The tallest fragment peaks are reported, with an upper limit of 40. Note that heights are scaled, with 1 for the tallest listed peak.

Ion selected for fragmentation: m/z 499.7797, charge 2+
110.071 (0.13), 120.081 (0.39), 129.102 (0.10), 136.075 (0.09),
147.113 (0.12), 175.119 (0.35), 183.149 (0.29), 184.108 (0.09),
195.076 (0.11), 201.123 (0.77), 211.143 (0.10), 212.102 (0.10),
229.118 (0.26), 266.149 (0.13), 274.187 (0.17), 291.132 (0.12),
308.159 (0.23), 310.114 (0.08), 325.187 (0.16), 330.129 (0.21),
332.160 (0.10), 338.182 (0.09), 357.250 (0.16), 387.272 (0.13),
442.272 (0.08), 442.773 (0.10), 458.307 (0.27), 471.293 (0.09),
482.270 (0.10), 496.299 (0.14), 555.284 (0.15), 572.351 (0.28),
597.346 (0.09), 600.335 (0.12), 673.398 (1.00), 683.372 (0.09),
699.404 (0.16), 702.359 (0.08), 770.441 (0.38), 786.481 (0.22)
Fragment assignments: a2+ 201.12 | y7+ 770.44 | b2+ 229.12 | y6+ 699.40 | y3+ 357.25 | y1+ 147.11 | y5+ 600.34 | y1-H2O+ 129.10 | y4+ 471.29
Leading candidate: DLAVENPIK, very high
PTMs: none
Calculated mass: 997.5444 Da
Bond coverage: 6 of 8
Order not shown by the fragments: D1-L2, P7-I8
Further peaks fit a co-eluting peptide: NPITNALVR (2+), giving y1+ 175.12 | b2+ 212.10 | y2+ 274.19 | b3+ 325.19 | y3+ 387.27 | y4+ 458.31 | y5+ 572.35 | y6+ 673.40 | y7+ 786.48

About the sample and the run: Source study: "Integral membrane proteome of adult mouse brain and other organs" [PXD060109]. Organism: Mus musculus. Recorded for this sample: genotype: wild type; material: kidney; extract: integral membrane fraction (carbonate-extracted); time: adult. The protein sample was treated with trypsin for digestion.